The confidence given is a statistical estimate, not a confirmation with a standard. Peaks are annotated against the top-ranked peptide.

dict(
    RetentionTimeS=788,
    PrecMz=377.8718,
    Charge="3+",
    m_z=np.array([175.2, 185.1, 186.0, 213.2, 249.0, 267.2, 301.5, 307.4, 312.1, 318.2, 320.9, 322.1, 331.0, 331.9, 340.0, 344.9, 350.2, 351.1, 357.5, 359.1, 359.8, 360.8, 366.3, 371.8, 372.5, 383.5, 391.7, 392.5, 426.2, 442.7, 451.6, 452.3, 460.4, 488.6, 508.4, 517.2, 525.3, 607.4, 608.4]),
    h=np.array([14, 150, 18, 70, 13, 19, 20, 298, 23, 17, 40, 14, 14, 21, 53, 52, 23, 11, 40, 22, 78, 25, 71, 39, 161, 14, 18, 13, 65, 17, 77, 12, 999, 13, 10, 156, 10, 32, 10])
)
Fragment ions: 460.4 (y9(2+)), 213.2 (b2 +(ac)-IG), 312.1 (b3 +V), 426.2 (b4 +N), 185.1 (a2)
Possible peptides: {"(ac)-IGVNSVQSASK": "70%"}

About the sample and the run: Species sampled: Mus musculus. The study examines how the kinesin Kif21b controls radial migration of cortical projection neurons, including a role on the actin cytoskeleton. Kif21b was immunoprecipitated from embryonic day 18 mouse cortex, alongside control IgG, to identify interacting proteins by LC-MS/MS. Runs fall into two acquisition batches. The proteins underwent trypsin digestion. Acquisition details: instrument Orbitrap Exploris 480, fragmentation CID. Expect fragment mass errors of up to 0.5 m/z.